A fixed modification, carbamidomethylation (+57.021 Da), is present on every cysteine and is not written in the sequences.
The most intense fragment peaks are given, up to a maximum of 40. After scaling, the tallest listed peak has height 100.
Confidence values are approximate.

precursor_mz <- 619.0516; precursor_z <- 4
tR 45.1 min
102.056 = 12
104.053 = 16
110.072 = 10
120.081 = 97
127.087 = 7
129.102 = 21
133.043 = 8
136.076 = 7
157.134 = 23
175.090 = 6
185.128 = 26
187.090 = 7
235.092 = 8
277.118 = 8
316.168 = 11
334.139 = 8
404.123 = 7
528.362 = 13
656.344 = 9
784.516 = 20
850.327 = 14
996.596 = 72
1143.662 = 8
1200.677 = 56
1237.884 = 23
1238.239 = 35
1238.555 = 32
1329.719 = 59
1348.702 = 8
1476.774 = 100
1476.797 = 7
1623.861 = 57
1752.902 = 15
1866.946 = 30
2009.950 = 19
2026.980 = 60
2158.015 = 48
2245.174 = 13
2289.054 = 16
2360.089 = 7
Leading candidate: IAMMCNEFFEGFPDKQPRKK
Certainty: 99%
Theoretical neutral mass: 2472.1752 Da
Error: +0.8 ppm
Share of listed intensity explained: 74%
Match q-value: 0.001
Source protein: Protein S100-A4 (S100A4, P26447)
Organism: Homo sapiens
Annotation:
102.056 = 12 "Imm-E"
104.053 = 16 "Imm-M"
110.072 = 10 "unknown"
120.081 = 97 "Imm-F"
127.087 = 7 "unknown"
129.102 = 21 "y1-H2O"
133.043 = 8 "Imm-C(cam)"
136.076 = 7 "unknown"
157.134 = 23 "a2"
175.090 = 6 "unknown"
185.128 = 26 "b2"
187.090 = 7 "unknown"
235.092 = 8 "unknown"
277.118 = 8 "int EF"
316.168 = 11 "b3"
334.139 = 8 "int FEG"
404.123 = 7 "int CNE"
528.362 = 13 "y4"
656.344 = 9 "unknown"
784.516 = 20 "y6"
850.327 = 14 "b7"
996.596 = 72 "y8"
1143.662 = 8 "y9"
1200.677 = 56 "y10"
1237.884 = 23 "unknown"
1238.239 = 35 "unknown"
1238.555 = 32 "unknown"
1329.719 = 59 "y11"
1348.702 = 8 "unknown"
1476.774 = 100 "unknown"
1476.797 = 7 "y12"
1623.861 = 57 "y13"
1752.902 = 15 "y14"
1866.946 = 30 "y15"
2009.950 = 19 "y16-NH3"
2026.980 = 60 "y16"
2158.015 = 48 "y17"
2245.174 = 13 "unknown"
2289.054 = 16 "y18"
2360.089 = 7 "y19"

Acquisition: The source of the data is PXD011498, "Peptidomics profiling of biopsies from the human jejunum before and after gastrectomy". Biological source: Homo sapiens. Sample conditions: material: jejunum biopsy tissue; extract: peptides, guanidine HCl homogenate, acetonitrile precipitation, HLB solid phase extraction, reduced and alkylated. Was there a digestion step? No, the peptides were measured without protease treatment. The instrument was Q Exactive.